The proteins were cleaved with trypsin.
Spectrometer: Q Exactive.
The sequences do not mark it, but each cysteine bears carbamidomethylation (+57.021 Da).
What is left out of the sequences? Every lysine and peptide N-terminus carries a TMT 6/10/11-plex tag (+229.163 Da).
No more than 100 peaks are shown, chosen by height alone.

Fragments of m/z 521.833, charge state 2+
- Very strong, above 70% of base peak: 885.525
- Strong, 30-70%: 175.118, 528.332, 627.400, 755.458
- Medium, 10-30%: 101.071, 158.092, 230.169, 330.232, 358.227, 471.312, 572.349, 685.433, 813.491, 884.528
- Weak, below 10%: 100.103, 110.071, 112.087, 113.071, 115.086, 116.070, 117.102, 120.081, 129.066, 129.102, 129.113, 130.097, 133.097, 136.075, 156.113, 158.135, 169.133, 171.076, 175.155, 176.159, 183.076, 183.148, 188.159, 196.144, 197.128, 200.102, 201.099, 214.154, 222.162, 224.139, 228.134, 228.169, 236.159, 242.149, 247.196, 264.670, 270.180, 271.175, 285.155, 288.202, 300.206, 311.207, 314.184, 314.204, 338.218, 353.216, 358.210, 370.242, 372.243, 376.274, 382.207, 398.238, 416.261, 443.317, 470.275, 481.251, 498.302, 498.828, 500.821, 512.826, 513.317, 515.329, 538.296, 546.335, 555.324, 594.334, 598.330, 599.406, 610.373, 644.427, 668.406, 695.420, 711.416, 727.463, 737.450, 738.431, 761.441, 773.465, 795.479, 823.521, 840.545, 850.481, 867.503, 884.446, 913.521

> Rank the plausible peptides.
QIGVQLR
Chance of being right: 99%
Alternative assignments: none

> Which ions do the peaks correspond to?
101.07 is imm. Q, 112.09 is imm. R-NH3, 129.11 is imm. R, 158.09 is y1-NH3, 175.12 is y1, 214.15 is int(QL-CO), 228.13 is int(VQ), 230.17 is whole tag, 242.15 is int(QL), 270.18 is int(IGV), 271.18 is y2-NH3, 285.16 is int(GVQ), 288.20 is y2, 330.23 is a1, 358.23 is b1, 398.24 is int(IGVQ), 416.26 is y3, 443.32 is a2, 471.31 is b2, 498.30 is y4-NH3, 512.83 is precursor-H2O++, 513.32 is precursor-NH3++, 515.33 is y4, 528.33 is b3, 555.32 is y5-NH3, 572.35 is y5, 599.41 is a4, 610.37 is b4-NH3, 627.40 is b4, 668.41 is y6-NH3, 685.43 is y6, 727.46 is a5, 737.45 is b5-H2O, 738.43 is b5-NH3, 755.46 is b5

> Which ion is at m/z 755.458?
Ion b5 is the peak at m/z 755.458: the first 5 residues (QIGVQ), charge 1+.

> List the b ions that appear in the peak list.
b1, b2, b3, b4 and b5.